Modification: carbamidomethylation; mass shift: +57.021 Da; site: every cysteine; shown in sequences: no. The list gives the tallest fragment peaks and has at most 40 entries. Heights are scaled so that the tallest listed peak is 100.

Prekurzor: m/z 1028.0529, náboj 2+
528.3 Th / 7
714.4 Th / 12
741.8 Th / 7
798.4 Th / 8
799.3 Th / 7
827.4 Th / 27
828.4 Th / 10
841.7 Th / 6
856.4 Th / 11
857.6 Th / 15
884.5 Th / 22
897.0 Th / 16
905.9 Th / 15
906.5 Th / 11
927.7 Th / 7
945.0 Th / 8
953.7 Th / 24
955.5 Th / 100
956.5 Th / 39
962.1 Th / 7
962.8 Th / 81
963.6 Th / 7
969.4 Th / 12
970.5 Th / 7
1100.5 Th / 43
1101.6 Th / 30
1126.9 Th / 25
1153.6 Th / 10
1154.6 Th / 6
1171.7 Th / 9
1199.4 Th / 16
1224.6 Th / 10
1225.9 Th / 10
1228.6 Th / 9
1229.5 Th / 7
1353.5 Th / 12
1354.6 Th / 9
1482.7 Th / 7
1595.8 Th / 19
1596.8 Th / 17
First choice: DILSERIGAPTAEEISQLL (prob. 99%)
Mass error: +0.8 ppm
Matched intensity: 75%
Bond coverage: 12 of 18
Neutral mass: 2054.091 Da
What each peak is:
m/z 714.4: b6
m/z 741.8: b14(2+)
m/z 798.4: b15(2+)
m/z 827.4: b7
m/z 828.4: b7 13C
m/z 856.4: a8
m/z 857.6: y16(2+)
m/z 884.5: b8
m/z 905.9: b17(2+)
m/z 955.5: b9
m/z 956.5: b9 13C
m/z 962.8: b18(2+)
m/z 1100.5: y10
m/z 1101.6: y10 13C
m/z 1153.6: b11
m/z 1171.7: y11
m/z 1224.6: b12
m/z 1228.6: y12
m/z 1229.5: y12 13C
m/z 1353.5: b13
m/z 1354.6: b13 13C
m/z 1482.7: b14
m/z 1595.8: b15
m/z 1596.8: b15 13C

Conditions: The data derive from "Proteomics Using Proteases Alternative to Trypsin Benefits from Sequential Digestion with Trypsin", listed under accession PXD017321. The biological material was derived from Schizosaccharomyces pombe OY26. The study compares proteases alternative to trypsin (elastase, AspN, GluC, chymotrypsin, proteinase K), alone or in sequential digestion with trypsin, for protein identification and sequence coverage in fission yeast whole cell lysates. The runs deposited here are replicate digests of one lysate with AspN or GluC. Conditions of this sample: strain: oy26; material: whole cell lysate; extract: in-gel digest with AspN. Digestion of the proteins employed Asp-N. Setup: LTQ Orbitrap Elite, CID. The fragment scans are low resolution (about ±0.5 m/z).